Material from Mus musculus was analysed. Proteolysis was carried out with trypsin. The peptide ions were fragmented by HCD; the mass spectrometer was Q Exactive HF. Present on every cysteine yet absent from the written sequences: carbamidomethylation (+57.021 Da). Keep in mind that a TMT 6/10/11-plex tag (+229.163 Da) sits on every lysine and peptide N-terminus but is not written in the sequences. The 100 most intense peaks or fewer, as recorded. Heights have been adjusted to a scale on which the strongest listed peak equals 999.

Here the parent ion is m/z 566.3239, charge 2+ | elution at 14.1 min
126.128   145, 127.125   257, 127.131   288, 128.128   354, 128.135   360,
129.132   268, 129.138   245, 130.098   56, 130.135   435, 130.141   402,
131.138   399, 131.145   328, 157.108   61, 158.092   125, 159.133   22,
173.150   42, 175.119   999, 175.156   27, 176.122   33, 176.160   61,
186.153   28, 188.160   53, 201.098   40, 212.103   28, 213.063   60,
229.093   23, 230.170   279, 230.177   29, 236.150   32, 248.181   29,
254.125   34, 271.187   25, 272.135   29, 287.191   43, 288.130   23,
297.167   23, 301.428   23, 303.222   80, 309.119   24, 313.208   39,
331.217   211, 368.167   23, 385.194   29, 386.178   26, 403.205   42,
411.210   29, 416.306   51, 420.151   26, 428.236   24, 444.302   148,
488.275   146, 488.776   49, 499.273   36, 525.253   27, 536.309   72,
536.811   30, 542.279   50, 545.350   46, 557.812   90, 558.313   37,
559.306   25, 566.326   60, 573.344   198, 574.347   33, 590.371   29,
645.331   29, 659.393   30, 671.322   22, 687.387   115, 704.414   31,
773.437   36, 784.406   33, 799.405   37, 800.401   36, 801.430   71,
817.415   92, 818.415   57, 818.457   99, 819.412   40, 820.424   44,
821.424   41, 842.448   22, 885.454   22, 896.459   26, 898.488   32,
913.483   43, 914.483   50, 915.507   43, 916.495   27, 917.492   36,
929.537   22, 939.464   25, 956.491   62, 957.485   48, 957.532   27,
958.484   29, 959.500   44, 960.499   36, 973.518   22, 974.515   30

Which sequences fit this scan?
1. TLENNRR, fairly confident

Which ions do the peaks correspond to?
175.119 y1
559.306 y4
331.217 b1
444.302 b2
573.344 b3
687.387 b4
801.430 b5
957.532 b6
157.108 y1-H2O
158.092 y1-NH3
313.208 y2-H2O
428.236 y3-NH3
542.279 y4-NH3
671.322 y5-NH3
784.406 b5-NH3
303.222 a1
416.306 a2
545.350 a3
659.393 a4
773.437 a5
929.537 a6
557.812 p-NH3²⁺
566.326 p²⁺
201.098 int(NN-CO)
229.093 int(NN)
385.194 int(NNR)
230.170 whole tag
126.128 reporter ion
127.125 reporter ion
127.131 reporter ion
128.128 reporter ion
128.135 reporter ion
129.132 reporter ion
129.138 reporter ion
130.135 reporter ion
130.141 reporter ion
131.138 reporter ion
131.145 reporter ion
176.122 y1+i
558.313 p-NH3²⁺+i
574.347 b3+i

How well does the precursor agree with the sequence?
The calculated value is m/z 566.3252, and the resulting error is -2.4 ppm.

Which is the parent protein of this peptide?
Metabotropic glutamate receptor 7 (Grm7, Q68ED2), residues 354 to 360.